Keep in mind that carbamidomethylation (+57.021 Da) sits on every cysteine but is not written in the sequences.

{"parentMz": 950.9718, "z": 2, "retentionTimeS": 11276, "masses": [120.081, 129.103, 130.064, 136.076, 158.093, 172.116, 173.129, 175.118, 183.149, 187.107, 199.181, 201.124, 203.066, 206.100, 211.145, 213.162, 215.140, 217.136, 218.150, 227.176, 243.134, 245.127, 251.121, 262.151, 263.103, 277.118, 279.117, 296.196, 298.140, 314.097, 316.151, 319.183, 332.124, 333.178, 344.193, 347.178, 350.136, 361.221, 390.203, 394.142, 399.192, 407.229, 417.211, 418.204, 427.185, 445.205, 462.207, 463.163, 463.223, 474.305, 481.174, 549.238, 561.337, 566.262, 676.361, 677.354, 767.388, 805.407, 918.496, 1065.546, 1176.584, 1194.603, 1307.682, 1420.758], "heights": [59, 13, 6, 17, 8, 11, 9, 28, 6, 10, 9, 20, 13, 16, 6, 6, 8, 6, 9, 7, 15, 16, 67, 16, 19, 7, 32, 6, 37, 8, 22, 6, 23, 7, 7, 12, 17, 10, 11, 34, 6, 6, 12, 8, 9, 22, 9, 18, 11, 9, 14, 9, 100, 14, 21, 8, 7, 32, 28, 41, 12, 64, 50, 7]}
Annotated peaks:
175.118 → y1
262.151 → y2
361.221 → y3
474.305 → y4
561.337 → y5
676.361 → y6
805.407 → y7
918.496 → y8
1065.546 → y9
1194.603 → y10
1307.682 → y11
1420.758 → y12
279.117 → b2
394.142 → b3
481.174 → b4
158.093 → y1-NH3
245.127 → y2-NH3
344.193 → y3-NH3
1176.584 → y10-H2O
463.163 → b4-H2O
251.121 → a2
173.129 → int. SL-CO
187.107 → int. VS
199.181 → int. LI-CO
201.124 → int. SL
203.066 → int. DS
213.162 → int. LV
215.140 → int. IE-CO
227.176 → int. LI
243.134 → int. IE
263.103 → int. FD
277.118 → int. EF
298.140 → int. DSL-H2O
316.151 → int. DSL
332.124 → int. FDS-H2O
350.136 → int. FDS
390.203 → int. IEF
120.081 → imm F
Proposed sequence: MFDSLIEFIEDSLVSR, 0.99
Mods: none; Cleavages seen: 14 of 15; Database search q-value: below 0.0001; Protein's organism: Proteus mirabilis; Residues the ladder does not order: M1-F2

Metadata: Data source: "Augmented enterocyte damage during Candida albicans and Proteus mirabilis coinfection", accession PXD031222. Organisms in this study: Candida albicans and Proteus mirabilis HI4320. Protein digestion was performed with trypsin. Measured on Q Exactive HF.